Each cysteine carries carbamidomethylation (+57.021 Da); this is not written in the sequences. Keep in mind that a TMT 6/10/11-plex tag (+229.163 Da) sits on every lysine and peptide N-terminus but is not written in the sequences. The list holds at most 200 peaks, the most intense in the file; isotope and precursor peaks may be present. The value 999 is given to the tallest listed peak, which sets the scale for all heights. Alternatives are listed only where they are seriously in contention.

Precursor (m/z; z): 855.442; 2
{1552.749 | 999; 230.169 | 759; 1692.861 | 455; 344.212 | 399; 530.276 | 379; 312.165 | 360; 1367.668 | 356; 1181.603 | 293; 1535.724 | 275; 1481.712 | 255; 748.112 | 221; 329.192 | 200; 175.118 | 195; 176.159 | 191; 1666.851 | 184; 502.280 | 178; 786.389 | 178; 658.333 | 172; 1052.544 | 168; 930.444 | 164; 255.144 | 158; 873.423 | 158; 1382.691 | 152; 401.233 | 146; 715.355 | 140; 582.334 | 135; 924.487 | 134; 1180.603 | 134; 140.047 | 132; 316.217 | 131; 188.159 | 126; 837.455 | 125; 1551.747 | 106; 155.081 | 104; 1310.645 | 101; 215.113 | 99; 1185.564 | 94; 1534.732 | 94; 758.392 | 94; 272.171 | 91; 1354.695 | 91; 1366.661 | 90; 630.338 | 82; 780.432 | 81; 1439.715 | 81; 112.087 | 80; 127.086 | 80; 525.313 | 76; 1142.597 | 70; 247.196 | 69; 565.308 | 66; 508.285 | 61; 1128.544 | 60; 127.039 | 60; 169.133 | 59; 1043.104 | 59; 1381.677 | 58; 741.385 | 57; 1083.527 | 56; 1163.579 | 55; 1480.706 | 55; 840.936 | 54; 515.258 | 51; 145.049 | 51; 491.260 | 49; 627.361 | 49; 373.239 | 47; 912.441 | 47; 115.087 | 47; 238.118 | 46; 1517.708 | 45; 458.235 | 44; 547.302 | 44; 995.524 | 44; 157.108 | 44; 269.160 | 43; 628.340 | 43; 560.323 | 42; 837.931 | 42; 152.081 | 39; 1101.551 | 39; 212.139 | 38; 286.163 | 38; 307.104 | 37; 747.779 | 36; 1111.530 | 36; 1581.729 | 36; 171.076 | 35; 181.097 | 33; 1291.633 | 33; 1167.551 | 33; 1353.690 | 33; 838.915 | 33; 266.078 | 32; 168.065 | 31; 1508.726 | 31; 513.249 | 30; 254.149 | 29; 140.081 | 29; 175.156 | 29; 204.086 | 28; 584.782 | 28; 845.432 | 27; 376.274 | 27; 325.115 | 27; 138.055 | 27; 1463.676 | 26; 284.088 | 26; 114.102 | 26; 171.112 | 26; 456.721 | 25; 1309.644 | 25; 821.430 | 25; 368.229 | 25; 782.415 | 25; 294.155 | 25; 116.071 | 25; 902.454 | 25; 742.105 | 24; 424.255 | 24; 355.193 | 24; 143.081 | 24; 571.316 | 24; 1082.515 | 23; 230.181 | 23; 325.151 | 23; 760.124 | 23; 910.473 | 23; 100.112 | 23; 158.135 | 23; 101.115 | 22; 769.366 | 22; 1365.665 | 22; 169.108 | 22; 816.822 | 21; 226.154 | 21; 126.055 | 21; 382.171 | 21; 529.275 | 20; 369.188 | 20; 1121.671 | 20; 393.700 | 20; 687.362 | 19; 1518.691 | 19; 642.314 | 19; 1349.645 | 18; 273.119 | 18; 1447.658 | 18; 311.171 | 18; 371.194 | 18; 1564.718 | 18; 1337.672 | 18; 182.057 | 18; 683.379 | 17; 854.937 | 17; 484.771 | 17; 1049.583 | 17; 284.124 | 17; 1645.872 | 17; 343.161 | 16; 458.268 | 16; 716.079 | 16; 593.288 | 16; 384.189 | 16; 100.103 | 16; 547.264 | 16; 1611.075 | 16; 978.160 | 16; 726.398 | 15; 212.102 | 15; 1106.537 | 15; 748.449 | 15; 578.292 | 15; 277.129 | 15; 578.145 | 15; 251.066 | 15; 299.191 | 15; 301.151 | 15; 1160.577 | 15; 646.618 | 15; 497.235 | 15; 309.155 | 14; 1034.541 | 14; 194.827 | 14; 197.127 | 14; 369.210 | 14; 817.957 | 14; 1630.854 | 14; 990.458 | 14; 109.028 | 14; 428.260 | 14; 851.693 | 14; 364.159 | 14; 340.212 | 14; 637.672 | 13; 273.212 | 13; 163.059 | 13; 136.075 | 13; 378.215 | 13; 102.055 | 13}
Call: NGEQGASGPTGPVGPR
Probability: 0.99
Alternatives: nothing close
Formula: C68[13C]4H117N22[15N]O25 | Theoretical neutral mass: 1708.8696 Da | Cleavages seen: 15 of 15 | Order taken from the database: none
Annotated peaks: 102.055 (imm(E)); 112.087 (imm(R-NH3)); 157.108 (y_1-H2O); 175.118 (y_1); 230.169 (intact tag); 254.149 (internal-GPV); 255.144 (y_2-NH3); 272.171 (y_2); 273.119 (internal-GASG); 311.171 (internal-GPVG); 312.165 (y_3-NH3); 316.217 (a_1); 329.192 (y_3); 343.161 (internal-SGPT); 344.212 (b_1); 355.193 (internal-TGPV); 373.239 (a_2); 401.233 (b_2); 428.260 (y_4); 502.280 (a_3); 508.285 (y_5-NH3); 513.249 (b_3-NH3); 525.313 (y_5); 530.276 (b_3); 565.308 (y_6-NH3); 582.334 (y_6); 630.338 (a_4); 658.333 (b_4); 683.379 (y_7); 687.362 (a_5); 715.355 (b_5); 758.392 (a_6); 769.366 (b_6-NH3); 780.432 (y_8); 786.389 (b_6); 837.455 (y_9); 845.432 (a_7); 873.423 (b_7); 902.454 (a_8); 912.441 (b_8-H2O); 924.487 (y_10); 930.444 (b_8); 995.524 (y_11); 1034.541 (y_12-H2O); 1052.544 (y_12); 1128.544 (b_10); 1163.579 (y_13-NH3); 1167.551 (b_11-H2O); 1180.603 (y_13); 1185.564 (b_11); 1291.633 (y_14-H2O); 1309.644 (y_14); 1349.645 (y_15-NH3); 1353.690 (a_13); 1366.661 (y_15); 1381.677 (b_13)

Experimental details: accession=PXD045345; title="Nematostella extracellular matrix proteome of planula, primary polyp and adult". The material is from Nematostella vectensis. The sample was digested using trypsin. Measured on Q Exactive.